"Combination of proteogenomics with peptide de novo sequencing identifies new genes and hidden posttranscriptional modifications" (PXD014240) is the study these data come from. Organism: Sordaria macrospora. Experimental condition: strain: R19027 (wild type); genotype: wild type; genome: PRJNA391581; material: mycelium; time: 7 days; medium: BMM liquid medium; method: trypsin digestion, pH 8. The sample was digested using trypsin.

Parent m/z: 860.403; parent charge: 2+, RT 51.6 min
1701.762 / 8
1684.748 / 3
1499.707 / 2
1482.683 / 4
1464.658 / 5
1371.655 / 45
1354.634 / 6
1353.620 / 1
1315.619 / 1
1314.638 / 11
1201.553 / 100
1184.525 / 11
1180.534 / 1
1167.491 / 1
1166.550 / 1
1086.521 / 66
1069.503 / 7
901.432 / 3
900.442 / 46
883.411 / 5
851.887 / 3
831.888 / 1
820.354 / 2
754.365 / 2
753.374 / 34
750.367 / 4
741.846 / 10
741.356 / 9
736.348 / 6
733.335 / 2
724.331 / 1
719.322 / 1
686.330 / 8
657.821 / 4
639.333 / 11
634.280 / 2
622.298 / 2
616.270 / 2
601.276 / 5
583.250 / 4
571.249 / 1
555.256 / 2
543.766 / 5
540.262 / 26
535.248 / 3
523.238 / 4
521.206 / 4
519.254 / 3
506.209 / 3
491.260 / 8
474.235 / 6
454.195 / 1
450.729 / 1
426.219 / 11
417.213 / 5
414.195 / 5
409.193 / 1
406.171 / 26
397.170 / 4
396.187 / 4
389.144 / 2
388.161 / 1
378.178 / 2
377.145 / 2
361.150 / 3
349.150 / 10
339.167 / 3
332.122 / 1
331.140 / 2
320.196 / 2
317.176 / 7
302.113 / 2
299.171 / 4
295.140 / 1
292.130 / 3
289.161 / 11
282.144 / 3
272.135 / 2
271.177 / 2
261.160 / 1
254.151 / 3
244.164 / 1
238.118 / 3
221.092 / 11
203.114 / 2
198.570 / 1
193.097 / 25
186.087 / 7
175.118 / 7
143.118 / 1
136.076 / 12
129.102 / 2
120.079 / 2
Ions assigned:
| m/z | ion |
|---|---|
| 175.118 | y1 |
| 289.161 | y2 |
| 426.219 | y3 |
| 540.262 | y4 |
| 639.333 | y5 |
| 753.374 | y6 |
| 900.442 | y7 |
| 450.729 | y7++ |
| 1086.521 | y8 |
| 543.766 | y8++ |
| 1201.553 | y9 |
| 601.276 | y9++ |
| 1314.638 | y10 |
| 657.821 | y10++ |
| 1371.655 | y11 |
| 686.330 | y11++ |
| 1499.707 | y12 |
| 750.367 | y12++ |
| 831.888 | y13++ |
| 221.092 | b2 |
| 349.150 | b3 |
| 406.171 | b4 |
| 519.254 | b5 |
| 634.280 | b6 |
| 820.354 | b7 |
| 1180.534 | b10 |
| 272.135 | y2-NH3 |
| 409.193 | y3-NH3 |
| 523.238 | y4-NH3 |
| 622.298 | y5-NH3 |
| 736.348 | y6-NH3 |
| 883.411 | y7-NH3 |
| 1069.503 | y8-NH3 |
| 535.248 | y8-NH3++ |
| 1184.525 | y9-NH3 |
| 1354.634 | y11-NH3 |
| 1482.683 | y12-NH3 |
| 741.356 | y12-H2O++ |
| 741.846 | y12-NH3++ |
| 331.140 | b3-H2O |
| 332.122 | b3-NH3 |
| 388.161 | b4-H2O |
| 389.144 | b4-NH3 |
| 616.270 | b6-H2O |
| 193.097 | a2 |
| 378.178 | a4 |
| 491.260 | a5 |
| 851.887 | p-NH3++ |
| 186.087 | int QG |
| 292.130 | int YQ |
| 299.171 | int QGI |
| 302.113 | int DW |
| 414.195 | int QGID |
| 120.079 | immonium F |
| 136.076 | immonium Y |
Proposed peptide: GYQGIDWFNVNHNR, 99%
Elemental formula: C77H106N24O22 | Calculated monoisotopic mass: 1718.7914 Da | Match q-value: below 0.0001 | Order taken from the database: none